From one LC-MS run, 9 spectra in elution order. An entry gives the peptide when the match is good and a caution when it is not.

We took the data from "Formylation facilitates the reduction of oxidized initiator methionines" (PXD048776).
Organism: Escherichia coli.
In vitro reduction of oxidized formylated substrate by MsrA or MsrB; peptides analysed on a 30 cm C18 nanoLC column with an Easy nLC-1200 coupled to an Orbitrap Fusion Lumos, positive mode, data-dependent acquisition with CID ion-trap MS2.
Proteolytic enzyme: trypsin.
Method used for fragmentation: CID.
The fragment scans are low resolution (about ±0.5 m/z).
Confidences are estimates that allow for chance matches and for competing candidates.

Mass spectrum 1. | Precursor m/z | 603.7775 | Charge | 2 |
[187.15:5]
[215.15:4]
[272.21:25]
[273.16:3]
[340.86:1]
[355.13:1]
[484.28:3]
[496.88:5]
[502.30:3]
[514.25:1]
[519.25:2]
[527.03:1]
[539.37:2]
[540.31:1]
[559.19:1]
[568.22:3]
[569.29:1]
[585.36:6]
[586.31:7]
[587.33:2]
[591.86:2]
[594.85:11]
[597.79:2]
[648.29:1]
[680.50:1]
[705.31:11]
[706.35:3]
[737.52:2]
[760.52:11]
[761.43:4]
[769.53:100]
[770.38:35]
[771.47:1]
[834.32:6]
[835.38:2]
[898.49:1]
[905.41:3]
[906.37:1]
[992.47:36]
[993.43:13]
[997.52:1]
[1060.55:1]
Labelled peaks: 187.15 a2, 215.15 b2, 484.28 b5-H2O, 496.88 y9^2, 502.30 b5, 519.25 y4, 594.85 parent-H2O^2, 705.31 y6, 706.35 y6 13C, 834.32 y7, 835.38 y7 13C, 905.41 y8, 906.37 y8 13C, 992.47 y9, 993.43 y9 13C
Proposed sequence: TISAEGEDEQK
Probability: 99%
Modifications: none
Calculated mass: 1205.5412 Da
Precursor mass error: -0.6 ppm
From protein: Phosphocarrier protein HPr (ptsH, P0AA06)
Residues: 62-72
Species: Escherichia coli
Termini: one end was not made by the enzyme

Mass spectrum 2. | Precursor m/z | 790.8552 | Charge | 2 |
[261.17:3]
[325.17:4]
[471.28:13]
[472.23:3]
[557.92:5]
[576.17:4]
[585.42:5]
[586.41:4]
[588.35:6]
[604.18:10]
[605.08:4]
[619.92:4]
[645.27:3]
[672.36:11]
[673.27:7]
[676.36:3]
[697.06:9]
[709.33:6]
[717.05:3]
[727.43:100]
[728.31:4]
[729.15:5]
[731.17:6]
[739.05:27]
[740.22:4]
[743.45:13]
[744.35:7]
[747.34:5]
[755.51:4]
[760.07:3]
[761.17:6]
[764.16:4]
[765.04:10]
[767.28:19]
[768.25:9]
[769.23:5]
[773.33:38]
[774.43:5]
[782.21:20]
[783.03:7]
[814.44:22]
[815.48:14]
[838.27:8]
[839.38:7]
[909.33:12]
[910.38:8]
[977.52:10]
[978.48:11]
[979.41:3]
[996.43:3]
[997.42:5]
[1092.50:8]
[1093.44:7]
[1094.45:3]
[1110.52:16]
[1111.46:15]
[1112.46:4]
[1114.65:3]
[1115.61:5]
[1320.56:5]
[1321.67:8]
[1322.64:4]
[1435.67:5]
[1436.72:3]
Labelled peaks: 261.17 y2, 471.28 y4, 472.23 y4 13C, 557.92 y10^2, 576.17 a5, 585.42 y5, 604.18 b5, 605.08 b5 13C, 672.36 y6, 673.27 y6 13C, 697.06 y12^2, 743.45 y7, 744.35 y7 13C, 747.34 y13^2, 767.28 b6, 768.25 b6 13C, 814.44 y8, 815.48 y8 13C, 838.27 b7, 909.33 b8, 910.38 b8 13C, 977.52 y9, 978.48 b9-H2O, 979.41 b9-H2O 13C, 996.43 b9, 1092.50 b10-H2O, 1110.52 b10, 1114.65 y10, 1320.56 b12
Proposed sequence: STM(+31.99)DHYAASNPLNK
Probability: 90%
Modifications: dioxidation on M3
Calculated mass: 1579.6937 Da
Precursor mass error: +1.4 ppm
From protein: Cytochrome bd-I ubiquinol oxidase subunit 2 (cydB, P0ABK4)
Residues: 233-246
Species: Escherichia coli

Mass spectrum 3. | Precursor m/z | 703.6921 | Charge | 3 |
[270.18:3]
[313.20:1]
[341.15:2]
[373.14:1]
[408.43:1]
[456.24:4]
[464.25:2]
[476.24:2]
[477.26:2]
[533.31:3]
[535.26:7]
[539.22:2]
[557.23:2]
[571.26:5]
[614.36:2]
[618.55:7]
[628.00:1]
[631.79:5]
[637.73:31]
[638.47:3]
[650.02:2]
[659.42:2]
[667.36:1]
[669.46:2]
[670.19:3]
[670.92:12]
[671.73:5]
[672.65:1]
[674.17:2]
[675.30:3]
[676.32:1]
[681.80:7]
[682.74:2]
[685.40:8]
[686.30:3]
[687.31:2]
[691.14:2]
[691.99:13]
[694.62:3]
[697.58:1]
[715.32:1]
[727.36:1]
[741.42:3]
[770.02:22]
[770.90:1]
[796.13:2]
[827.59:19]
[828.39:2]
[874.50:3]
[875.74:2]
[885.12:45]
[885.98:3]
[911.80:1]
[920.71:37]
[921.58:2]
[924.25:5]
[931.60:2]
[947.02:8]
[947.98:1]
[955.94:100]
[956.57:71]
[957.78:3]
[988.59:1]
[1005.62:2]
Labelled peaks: 270.18 b3, 341.15 b4, 456.24 b5, 571.26 b6, 618.55 y11^2, 637.73 y18^3, 670.92 y19^3, 691.99 y12^2, 741.42 y13^2, 770.02 y14^2, 827.59 y15^2, 874.50 b9, 885.12 y16^2, 920.71 y17^2, 955.94 y18^2
Proposed sequence: VVAADDGVM(+15.99)PQTIEAIQHAK
Probability: 99%
Modifications: oxidation on M9
Calculated mass: 2108.0572 Da
Precursor mass error: -1.3 ppm
From protein: Translation initiation factor IF-2 (infB, P0A706)
Residues: 468-487
Species: Escherichia coli
Termini: one end was not made by the enzyme

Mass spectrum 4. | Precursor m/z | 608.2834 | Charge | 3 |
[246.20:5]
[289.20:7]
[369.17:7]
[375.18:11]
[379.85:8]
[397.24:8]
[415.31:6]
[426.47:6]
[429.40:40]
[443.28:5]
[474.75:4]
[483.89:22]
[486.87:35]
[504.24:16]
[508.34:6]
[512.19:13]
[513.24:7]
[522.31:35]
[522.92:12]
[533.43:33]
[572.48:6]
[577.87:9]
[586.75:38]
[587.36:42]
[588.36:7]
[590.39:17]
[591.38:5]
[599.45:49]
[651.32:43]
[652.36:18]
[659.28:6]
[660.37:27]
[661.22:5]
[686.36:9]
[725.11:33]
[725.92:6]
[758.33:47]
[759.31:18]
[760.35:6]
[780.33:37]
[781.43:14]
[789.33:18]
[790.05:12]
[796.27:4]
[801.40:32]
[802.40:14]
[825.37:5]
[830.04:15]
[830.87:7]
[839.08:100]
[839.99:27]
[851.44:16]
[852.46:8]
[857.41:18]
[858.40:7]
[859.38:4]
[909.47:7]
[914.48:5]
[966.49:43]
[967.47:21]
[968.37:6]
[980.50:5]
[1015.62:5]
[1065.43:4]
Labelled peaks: 246.20 y2, 375.18 y3, 379.85 b7^2, 429.40 b8^2, 474.75 y8-H2O^2, 483.89 y8^2, 486.87 b9^2, 504.24 y4, 522.31 b10^2, 533.43 y9^2, 577.87 b11-H2O^2, 586.75 b11^2, 651.32 y5, 652.36 y5 13C, 659.28 b6, 660.37 b12^2, 725.11 b13^2, 758.33 b7, 759.31 b7 13C, 780.33 y6, 781.43 y6 13C, 789.33 b14^2, 830.04 b15-H2O^2, 839.08 b15^2, 851.44 y7, 852.46 y7 13C, 857.41 b8, 858.40 b8 13C, 966.49 y8, 967.47 y8 13C, 1065.43 y9
Proposed sequence: NAKDDDVVDAEFEEVK
Probability: 99%
Modifications: none
Calculated mass: 1821.8269 Da
Precursor mass error: +0.8 ppm
From protein: Chaperone protein DnaK (dnaK, P0A6Z0)
Residues: 620-635
Species: Escherichia coli
Termini: one end was not made by the enzyme

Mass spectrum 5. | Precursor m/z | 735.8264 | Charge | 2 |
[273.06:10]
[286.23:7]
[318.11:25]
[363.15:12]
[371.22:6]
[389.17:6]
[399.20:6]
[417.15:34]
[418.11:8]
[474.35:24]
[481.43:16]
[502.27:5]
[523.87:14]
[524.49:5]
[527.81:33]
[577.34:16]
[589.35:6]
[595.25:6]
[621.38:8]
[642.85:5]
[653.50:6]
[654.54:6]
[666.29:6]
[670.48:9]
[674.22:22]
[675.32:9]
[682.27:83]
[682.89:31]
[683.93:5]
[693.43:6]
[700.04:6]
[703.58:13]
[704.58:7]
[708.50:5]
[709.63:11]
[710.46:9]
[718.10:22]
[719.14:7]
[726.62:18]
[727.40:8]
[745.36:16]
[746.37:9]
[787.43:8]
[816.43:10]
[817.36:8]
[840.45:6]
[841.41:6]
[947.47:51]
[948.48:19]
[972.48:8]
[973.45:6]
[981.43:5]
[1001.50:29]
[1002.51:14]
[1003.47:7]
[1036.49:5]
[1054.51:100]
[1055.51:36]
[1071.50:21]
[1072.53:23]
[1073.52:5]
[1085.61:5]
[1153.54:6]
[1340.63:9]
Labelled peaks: 318.11 b3, 389.17 a4, 399.20 b4-H2O, 417.15 b4, 418.11 b4 13C, 527.81 y9^2, 577.34 y10^2, 642.85 y11^2, 726.62 parent-H2O^2, 1001.50 b10, 1002.51 b10 13C, 1036.49 y9-H2O, 1054.51 y9, 1055.51 y9 13C, 1153.54 y10
Proposed sequence: DAMVPM(+15.99)GGLLC(+57.02)M(+31.99)K
Probability: 40%

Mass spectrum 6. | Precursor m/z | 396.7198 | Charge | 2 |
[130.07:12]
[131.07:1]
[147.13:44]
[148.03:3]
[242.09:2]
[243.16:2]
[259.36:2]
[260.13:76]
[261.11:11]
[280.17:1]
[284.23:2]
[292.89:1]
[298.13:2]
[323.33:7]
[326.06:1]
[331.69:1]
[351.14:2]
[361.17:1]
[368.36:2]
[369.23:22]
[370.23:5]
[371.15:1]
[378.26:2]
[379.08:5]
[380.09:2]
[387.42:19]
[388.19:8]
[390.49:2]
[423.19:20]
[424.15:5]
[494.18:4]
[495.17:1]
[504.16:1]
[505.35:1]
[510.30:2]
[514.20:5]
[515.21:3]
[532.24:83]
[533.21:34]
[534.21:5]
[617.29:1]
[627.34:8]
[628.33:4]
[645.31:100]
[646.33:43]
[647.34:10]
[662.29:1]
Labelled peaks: 130.07 y1-NH3, 147.13 y1, 243.16 y2-NH3, 260.13 y2, 369.23 b4, 370.23 b4 13C, 387.42 parent-H2O^2, 423.19 y3, 424.15 y3 13C, 514.20 b5-H2O, 532.24 b5, 533.21 b5 13C, 627.34 b6-H2O, 645.31 b6, 646.33 b6 13C
Proposed sequence: GDPVYLK at M+1
Probability: 90%
Modifications: none
Calculated mass: 790.4225 Da
From protein: Aconitate hydratase A (acnA, P25516)
Residues: 579-585
Species: Escherichia coli

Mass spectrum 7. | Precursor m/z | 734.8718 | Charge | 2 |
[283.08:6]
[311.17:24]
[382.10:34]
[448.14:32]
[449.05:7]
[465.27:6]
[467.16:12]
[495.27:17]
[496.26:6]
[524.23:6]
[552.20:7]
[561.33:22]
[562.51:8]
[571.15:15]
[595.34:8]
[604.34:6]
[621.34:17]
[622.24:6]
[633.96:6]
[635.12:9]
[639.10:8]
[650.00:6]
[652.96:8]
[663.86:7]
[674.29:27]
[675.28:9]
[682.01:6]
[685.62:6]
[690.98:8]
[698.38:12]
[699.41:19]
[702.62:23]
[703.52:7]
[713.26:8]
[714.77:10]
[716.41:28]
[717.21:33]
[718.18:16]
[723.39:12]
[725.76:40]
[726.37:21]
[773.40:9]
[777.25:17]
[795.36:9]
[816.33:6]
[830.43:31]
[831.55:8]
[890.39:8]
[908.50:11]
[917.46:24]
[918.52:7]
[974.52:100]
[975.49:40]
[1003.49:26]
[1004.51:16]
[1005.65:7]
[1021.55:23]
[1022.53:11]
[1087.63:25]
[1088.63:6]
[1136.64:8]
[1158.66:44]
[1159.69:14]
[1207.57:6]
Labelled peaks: 283.08 a2, 311.17 b2, 382.10 b3, 448.14 y4, 449.05 y4 13C, 467.16 a4, 495.27 b4, 496.26 b4 13C, 524.23 a5, 552.20 b5, 561.33 y5, 562.51 y5 13C, 621.34 b6-H2O, 674.29 y6, 675.28 y6 13C, 725.76 parent-H2O^2, 773.40 y7, 795.36 b8, 830.43 y8, 831.55 y8 13C, 890.39 b9-H2O, 908.50 b9, 917.46 y9, 918.52 y9 13C, 974.52 y10, 975.49 y10 13C, 1003.49 b10-H2O, 1004.51 b10-H2O 13C, 1021.55 b10, 1022.53 b10 13C, 1087.63 y11, 1088.63 y11 13C, 1136.64 b11, 1158.66 y12, 1159.69 y12 13C, 1207.57 b12
Proposed sequence: FM(+31.99)ALGSGVIIDADK
Probability: 90%
Modifications: dioxidation on M2
Calculated mass: 1467.7279 Da
Precursor mass error: +0.8 ppm
From protein: Periplasmic serine endoprotease DegP (degP, P0C0V1)
Residues: 110-123
Species: Escherichia coli

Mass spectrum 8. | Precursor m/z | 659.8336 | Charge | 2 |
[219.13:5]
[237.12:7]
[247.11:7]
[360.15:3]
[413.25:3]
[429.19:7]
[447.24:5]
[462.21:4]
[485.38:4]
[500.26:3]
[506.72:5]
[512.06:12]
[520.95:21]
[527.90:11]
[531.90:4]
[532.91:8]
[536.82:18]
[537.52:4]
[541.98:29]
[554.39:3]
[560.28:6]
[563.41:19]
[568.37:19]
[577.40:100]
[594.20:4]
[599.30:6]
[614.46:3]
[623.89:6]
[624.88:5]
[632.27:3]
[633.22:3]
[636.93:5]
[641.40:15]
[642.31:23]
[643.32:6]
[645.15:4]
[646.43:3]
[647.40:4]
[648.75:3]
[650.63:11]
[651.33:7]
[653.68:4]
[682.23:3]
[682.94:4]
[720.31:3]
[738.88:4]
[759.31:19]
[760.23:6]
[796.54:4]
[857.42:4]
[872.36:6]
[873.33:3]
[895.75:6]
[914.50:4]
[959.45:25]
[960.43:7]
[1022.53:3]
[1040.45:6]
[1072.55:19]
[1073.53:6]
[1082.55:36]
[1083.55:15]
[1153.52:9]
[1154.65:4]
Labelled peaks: 237.12 y2, 247.11 b2, 360.15 b3, 447.24 b4, 462.21 y5, 527.90 y10-H2O^2, 532.91 b10-H2O^2, 536.82 y10^2, 541.98 b10^2, 560.28 b5, 568.37 b11-H2O^2, 577.40 b11^2 or y11-H2O^2, 599.30 y6, 650.63 parent-H2O^2, 720.31 b6, 759.31 y7, 760.23 y7 13C, 857.42 b7, 872.36 y8, 873.33 y8 13C, 914.50 b8, 959.45 y9, 960.43 y9 13C, 1072.55 y10, 1073.53 y10 13C, 1082.55 b10, 1083.55 b10 13C, 1153.52 b11, 1154.65 b11 13C
Proposed sequence: FVISLC(+57.02)HGPAAF
Probability: 99%
Modifications: carbamidomethylation on C6
Calculated mass: 1317.6540 Da
Precursor mass error: -1.0 ppm
From protein: Protein/nucleic acid deglycase HchA (hchA, Q8XB78)
Residues: 180-191
Species: Escherichia coli
Termini: one end was not made by the enzyme

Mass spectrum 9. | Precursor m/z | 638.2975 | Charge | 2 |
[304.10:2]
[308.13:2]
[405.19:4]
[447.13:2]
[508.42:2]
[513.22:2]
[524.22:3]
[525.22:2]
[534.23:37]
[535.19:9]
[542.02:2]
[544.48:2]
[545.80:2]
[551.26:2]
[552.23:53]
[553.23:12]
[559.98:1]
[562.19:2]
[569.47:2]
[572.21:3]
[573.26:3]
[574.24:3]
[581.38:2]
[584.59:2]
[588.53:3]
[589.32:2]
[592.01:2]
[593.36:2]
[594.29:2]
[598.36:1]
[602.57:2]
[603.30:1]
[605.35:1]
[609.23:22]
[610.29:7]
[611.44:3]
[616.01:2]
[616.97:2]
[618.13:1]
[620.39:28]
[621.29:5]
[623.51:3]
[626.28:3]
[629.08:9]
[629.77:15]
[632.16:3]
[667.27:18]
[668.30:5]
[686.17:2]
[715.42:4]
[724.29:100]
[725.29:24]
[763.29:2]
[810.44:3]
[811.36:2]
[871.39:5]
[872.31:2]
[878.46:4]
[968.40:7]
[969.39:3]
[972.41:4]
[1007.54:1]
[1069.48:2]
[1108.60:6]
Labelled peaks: 308.13 y3, 405.19 b4, 524.22 a5, 534.23 b5-H2O, 535.19 b5-H2O 13C, 552.23 b5, 553.23 b5 13C, 609.23 y6, 610.29 y6 13C, 629.08 parent-H2O^2, 667.27 b6, 668.30 b6 13C, 724.29 y7, 725.29 y7 13C, 871.39 y8, 872.31 y8 13C, 968.40 b9, 969.39 b9 13C, 972.41 y9, 1069.48 b10
Proposed sequence: GVFTFDPGFTST
Probability: 99%
Modifications: none
Calculated mass: 1274.5819 Da
Precursor mass error: -1.2 ppm
From protein: Citrate synthase (gltA, P0ABH7)
Residues: 39-50
Species: Escherichia coli
Termini: one end was not made by the enzyme